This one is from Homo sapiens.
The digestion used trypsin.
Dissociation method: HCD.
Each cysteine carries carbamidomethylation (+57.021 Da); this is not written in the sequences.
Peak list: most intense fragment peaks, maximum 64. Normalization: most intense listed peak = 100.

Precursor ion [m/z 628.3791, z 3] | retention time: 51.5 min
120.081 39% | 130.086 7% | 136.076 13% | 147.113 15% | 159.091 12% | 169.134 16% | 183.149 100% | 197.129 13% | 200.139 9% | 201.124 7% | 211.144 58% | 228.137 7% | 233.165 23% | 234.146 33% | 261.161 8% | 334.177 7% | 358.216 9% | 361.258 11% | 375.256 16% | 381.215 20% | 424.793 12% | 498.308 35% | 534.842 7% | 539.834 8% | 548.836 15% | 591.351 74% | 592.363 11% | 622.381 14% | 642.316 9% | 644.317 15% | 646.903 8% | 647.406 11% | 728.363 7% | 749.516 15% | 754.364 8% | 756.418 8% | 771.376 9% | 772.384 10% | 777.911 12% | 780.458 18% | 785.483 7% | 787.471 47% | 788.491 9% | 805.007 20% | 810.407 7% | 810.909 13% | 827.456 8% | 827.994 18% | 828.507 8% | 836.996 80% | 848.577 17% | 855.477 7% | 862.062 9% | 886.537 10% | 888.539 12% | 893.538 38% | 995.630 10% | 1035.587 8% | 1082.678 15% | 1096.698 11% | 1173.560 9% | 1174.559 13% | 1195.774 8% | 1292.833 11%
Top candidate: PILVRAVVM[Oxidation]TPVPLFSK
Estimated confidence: 99%
Modified residues: oxidation on M9
Chemical formula: C89H151N21O21S
Calculated monoisotopic mass: 1882.1114 Da
Error: +2.2 ppm
Matched intensity: 68%
Species: Homo sapiens
Precursor neutral mass: 1882.115 Da
Order taken from the database: V4-V7, P11-V12, P13-L14
Interpreted peaks:
120.081 39% (imm F) | 130.086 7% (y1-NH3) | 136.076 13% (unknown) | 147.113 15% (y1) | 159.091 12% (unknown) | 169.134 16% (int PV-CO) | 183.149 100% (a2) | 197.129 13% (int PV) | 200.139 9% (unknown) | 201.124 7% (unknown) | 211.144 58% (b2) | 228.137 7% (unknown) | 233.165 23% (int LF-CO) | 234.146 33% (y2) | 261.161 8% (int LF) | 334.177 7% (unknown) | 358.216 9% (int PLF) | 361.258 11% (unknown) | 375.256 16% (b7^2+) | 381.215 20% (y3) | 424.793 12% (b8^2+) | 498.308 35% (b9^2+) | 534.842 7% (unknown) | 539.834 8% (b10-H2O^2+) | 548.836 15% (b10^2+) | 591.351 74% (y5) | 592.363 11% (unknown) | 622.381 14% (parent-H2O^3+) | 642.316 9% (unknown) | 644.317 15% (unknown) | 646.903 8% (b12^2+) | 647.406 11% (b12^2+ isotope) | 728.363 7% (unknown) | 749.516 15% (b7) | 754.364 8% (unknown) | 756.418 8% (unknown) | 771.376 9% (unknown) | 772.384 10% (unknown) | 777.911 12% (unknown) | 780.458 18% (y14^2+) | 785.483 7% (unknown) | 787.471 47% (y7) | 788.491 9% (unknown) | 805.007 20% (unknown) | 810.407 7% (unknown) | 810.909 13% (unknown) | 827.456 8% (unknown) | 827.994 18% (y15-H2O^2+) | 828.507 8% (unknown) | 836.996 80% (y15^2+) | 848.577 17% (b8) | 855.477 7% (unknown) | 862.062 9% (unknown) | 886.537 10% (unknown) | 888.539 12% (unknown) | 893.538 38% (y16^2+) | 995.630 10% (unknown) | 1035.587 8% (unknown) | 1082.678 15% (unknown) | 1096.698 11% (unknown) | 1173.560 9% (unknown) | 1174.559 13% (unknown) | 1195.774 8% (unknown) | 1292.833 11% (unknown)